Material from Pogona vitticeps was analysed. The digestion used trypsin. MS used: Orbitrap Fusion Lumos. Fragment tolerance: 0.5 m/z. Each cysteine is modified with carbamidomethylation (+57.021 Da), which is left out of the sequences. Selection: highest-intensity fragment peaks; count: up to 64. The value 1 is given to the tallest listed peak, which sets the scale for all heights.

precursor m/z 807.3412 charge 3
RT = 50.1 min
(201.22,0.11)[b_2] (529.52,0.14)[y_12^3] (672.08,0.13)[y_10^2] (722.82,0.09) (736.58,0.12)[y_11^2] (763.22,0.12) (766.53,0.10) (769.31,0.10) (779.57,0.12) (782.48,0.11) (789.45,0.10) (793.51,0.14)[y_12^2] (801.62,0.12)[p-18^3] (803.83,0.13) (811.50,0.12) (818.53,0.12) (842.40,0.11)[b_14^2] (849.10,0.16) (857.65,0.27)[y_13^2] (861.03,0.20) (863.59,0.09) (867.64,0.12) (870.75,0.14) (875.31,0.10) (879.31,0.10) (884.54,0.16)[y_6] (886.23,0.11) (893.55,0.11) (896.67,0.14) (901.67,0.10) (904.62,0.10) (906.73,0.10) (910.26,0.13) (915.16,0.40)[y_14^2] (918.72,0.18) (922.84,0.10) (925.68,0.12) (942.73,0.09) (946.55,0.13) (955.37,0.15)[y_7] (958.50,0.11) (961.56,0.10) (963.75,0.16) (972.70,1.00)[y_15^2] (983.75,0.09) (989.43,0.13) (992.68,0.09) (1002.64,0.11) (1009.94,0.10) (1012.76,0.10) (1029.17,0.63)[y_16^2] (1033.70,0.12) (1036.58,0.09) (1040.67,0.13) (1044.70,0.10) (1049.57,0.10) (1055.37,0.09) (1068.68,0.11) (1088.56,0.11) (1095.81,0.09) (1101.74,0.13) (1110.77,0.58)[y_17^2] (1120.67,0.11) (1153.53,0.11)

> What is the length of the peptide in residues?
Peptide length = 19 residues.

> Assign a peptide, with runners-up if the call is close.
AEYIDDQNECRAAFLECCR, 0.99

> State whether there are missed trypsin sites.
Uncut after R11; total 1.

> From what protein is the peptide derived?
Complement C3 (C3, A0ABM5FQH8), residues 703 to 721.